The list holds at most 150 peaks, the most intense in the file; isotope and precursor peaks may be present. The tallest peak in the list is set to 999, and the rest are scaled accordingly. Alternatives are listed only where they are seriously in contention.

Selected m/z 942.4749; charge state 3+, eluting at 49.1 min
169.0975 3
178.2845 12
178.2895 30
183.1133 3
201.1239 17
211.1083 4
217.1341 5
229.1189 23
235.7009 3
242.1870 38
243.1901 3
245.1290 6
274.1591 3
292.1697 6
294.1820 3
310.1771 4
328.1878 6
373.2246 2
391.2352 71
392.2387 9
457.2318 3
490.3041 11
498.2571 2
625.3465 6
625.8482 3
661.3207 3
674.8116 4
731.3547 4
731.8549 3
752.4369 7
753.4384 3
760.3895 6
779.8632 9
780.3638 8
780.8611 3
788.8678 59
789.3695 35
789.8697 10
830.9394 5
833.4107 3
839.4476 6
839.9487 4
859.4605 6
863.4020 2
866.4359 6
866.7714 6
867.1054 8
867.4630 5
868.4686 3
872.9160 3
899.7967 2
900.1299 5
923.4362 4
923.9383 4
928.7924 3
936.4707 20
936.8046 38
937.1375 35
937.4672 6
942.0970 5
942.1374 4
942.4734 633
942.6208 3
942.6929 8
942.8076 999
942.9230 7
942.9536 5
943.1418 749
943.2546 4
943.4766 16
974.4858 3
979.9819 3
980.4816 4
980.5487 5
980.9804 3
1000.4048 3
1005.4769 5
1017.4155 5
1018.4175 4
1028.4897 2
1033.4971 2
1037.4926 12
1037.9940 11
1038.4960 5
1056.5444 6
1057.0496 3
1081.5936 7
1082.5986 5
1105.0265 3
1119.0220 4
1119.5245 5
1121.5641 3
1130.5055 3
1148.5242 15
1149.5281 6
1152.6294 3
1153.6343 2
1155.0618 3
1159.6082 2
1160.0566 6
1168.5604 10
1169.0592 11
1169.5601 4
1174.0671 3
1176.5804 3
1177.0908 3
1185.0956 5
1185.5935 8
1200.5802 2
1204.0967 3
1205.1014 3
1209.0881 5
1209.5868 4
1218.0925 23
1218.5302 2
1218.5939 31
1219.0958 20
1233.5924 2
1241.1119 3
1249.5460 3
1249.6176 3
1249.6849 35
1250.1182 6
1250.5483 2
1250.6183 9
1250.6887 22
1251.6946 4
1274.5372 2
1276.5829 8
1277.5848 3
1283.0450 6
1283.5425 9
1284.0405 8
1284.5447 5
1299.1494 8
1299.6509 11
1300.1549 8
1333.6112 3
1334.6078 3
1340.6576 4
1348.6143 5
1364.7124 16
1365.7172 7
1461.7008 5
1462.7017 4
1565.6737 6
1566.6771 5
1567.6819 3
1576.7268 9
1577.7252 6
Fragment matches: y2 +FK = 294.1820 | y3 +P = 391.2352 | y4 +V = 490.3041 | y6 +YV = 752.4369 | y7 +D = 867.4630 | y8 +L = 980.5487 | y9 +T = 1081.5936 | y10 +A = 1152.6294 | y11 +P = 1249.6849 | y11^2+ = 625.3465 | y12 +D = 1364.7124 | y15^2+ +QGK = 839.4476 | y18^2+ +YRD = 1056.5444 | y20^2+ +QE = 1185.0956 | y21^2+ +E = 1249.6176 | y21^3+ = 833.4107 | y22^2+ +V = 1299.1494 | y22^3+ = 866.4359 | b2 +EV = 229.1189 | b3 +V = 328.1878 | b4 +E = 457.2318 | b8 = 1033.4971 | b9 +D = 1148.5242 | b10 +Q = 1276.5829 | b11 +G = 1333.6112 | b12 +K = 1461.7008 | b12^2+ = 731.3547 | b13 +D = 1576.7268 | b13^2+ = 788.8678 | b15^2+ +PA = 872.9160 | b16^2+ +T = 923.4362 | b17^2+ +L = 979.9819 | b18^2+ +D = 1037.4926 | b19^2+ +Y = 1119.0220 | b20^2+ +V = 1168.5604 | b21^2+ +V = 1218.0925 | y3-H2O = 373.2246 | y15-NH3^2+ = 830.9394 | y20-NH3^2+ = 1176.5804 | y21-NH3^2+ = 1241.1119 | b2-H2O = 211.1083 | b3-H2O = 310.1771 | b9-H2O = 1130.5055 | b13-H2O^2+ = 779.8632 | b18-H2O^2+ = 1028.4897 | b21-H2O^2+ = 1209.0881 | a2 = 201.1239 | precursor-H2O^3+ = 936.4707 | precursor-NH3^3+ = 936.8046 | precursor^3+ = 942.4734 | int(PA) = 169.0975 | int(PF-CO) = 217.1341 | int(PF) = 245.1290 | int(PATLD) = 498.2571 | int(PATLDY) = 661.3207 | y3 isotope = 392.2387 | y11^2+ isotope = 625.8482 | b12^2+ isotope = 731.8549 | y6 isotope = 753.4384 | b13-H2O^2+ isotope = 780.3638 | b13-H2O^2+ 2nd isotope = 780.8611 | b13^2+ isotope = 789.3695 | b13^2+ 2nd isotope = 789.8697 | y15^2+ isotope = 839.9487 | y22^3+ isotope = 866.7714 | y22^3+ 2nd isotope = 867.1054 | y7 isotope = 868.4686 | b16^2+ isotope = 923.9383 | precursor-NH3^3+ isotope = 937.1375 | precursor-NH3^3+ 2nd isotope = 937.4672 | precursor^3+ isotope = 942.8076 | precursor^3+ 2nd isotope = 943.1418 | precursor^3+ 3rd isotope = 943.4766 | b17^2+ isotope = 980.4816 | b17^2+ 2nd isotope = 980.9804 | b18^2+ isotope = 1037.9940 | b18^2+ 2nd isotope = 1038.4960 | y18^2+ isotope = 1057.0496 | y9 isotope = 1082.5986 | b19^2+ isotope = 1119.5245 | b9 isotope = 1149.5281 | y10 isotope = 1153.6343 | b20^2+ isotope = 1169.0592 | b20^2+ 2nd isotope = 1169.5601 | y20-NH3^2+ isotope = 1177.0908 | y20^2+ isotope = 1185.5935 | b21-H2O^2+ isotope = 1209.5868 | b21^2+ isotope = 1218.5939 | b21^2+ 2nd isotope = 1219.0958 | y21^2+ isotope = 1250.1182 | y21^2+ 2nd isotope = 1250.6183 | b10 isotope = 1277.5848 | y22^2+ isotope = 1299.6509 | y22^2+ 2nd isotope = 1300.1549 | b11 isotope = 1334.6078 | y12 isotope = 1365.7172 | b12 isotope = 1462.7017 | b13 isotope = 1577.7252
Candidate: EVVEQEYRDQGKDPATLDYVVPFK (prob. 99%)
Mods: none; Elemental formula: C127H193N31O42; Calculated mass: 2824.3919 Da; Error: +3.9 ppm; Cleavages seen: 19 of 23; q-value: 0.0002; Source protein: Glucose-6-phosphate isomerase (pgi, P0A6T2); Species: Escherichia coli; Residues the ladder does not order: E1-V2, Q5-E6, Y7-R8, F23-K24

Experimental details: The biological material was derived from Escherichia coli. Digestion enzyme: trypsin. Fragmentation by HCD; spectra measured on Orbitrap Fusion Lumos.